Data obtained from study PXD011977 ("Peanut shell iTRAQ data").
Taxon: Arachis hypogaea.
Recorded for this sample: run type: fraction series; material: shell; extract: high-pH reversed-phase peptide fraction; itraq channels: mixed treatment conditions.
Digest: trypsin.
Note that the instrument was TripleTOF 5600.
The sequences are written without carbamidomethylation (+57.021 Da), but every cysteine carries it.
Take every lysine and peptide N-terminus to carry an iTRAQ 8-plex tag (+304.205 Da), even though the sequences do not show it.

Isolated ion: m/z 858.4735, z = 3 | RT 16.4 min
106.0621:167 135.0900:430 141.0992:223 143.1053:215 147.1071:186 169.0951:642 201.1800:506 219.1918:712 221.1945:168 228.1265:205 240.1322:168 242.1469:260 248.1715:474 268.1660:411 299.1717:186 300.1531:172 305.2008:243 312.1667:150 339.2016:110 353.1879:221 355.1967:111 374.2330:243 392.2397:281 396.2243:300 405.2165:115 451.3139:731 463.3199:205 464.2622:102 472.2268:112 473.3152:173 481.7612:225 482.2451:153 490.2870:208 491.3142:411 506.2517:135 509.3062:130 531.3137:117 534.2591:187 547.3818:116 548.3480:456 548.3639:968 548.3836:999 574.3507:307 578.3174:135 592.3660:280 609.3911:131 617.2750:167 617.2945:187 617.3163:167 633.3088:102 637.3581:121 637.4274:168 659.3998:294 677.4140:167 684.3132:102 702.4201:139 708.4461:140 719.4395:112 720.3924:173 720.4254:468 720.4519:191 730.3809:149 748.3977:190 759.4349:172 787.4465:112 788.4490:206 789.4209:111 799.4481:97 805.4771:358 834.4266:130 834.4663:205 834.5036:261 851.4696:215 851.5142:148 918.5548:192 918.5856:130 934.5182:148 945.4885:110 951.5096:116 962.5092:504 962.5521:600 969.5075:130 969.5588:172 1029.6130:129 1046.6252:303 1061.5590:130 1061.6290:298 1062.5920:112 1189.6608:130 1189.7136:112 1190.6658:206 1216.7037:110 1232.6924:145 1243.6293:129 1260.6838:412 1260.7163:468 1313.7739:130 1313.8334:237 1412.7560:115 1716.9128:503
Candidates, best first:
1) SVTQNQVQAPAVQIQEPK (confidence 0.99)
Modified residues: only the fixed ones; Monoisotopic mass: 2572.4434 Da; Precursor error: -17.4 ppm; Share of listed intensity explained: 35%; Precursor neutral mass: 2572.399 Da
Fragment ions: 451.3139 -> y1 +K; 548.3639 -> y2 +P; 677.4140 -> y3 +E; 805.4771 -> y4 +Q; 918.5548 -> y5 +I; 1046.6252 -> y6 +Q; 1216.7037 -> y8 +AV; 1313.7739 -> y9 +P; 392.2397 -> b1 +S; 491.3142 -> b2 +V; 592.3660 -> b3 +T; 720.4254 -> b4 +Q; 834.4663 -> b5 +N; 962.5092 -> b6 +Q; 1189.6608 -> b8 +VQ; 1260.6838 -> b9 +A; 659.3998 -> y3-H2O; 787.4465 -> y4-H2O; 788.4490 -> y4-NH3; 574.3507 -> b3-H2O; 702.4201 -> b4-H2O; 945.4885 -> b6-NH3; 463.3199 -> a2; 1232.6924 -> a9; 240.1322 -> internal APA; 268.1660 -> internal PAV; 299.1717 -> internal VQA; 339.2016 -> internal APAV; 396.2243 -> internal VQAP; 509.3062 -> internal PAVQI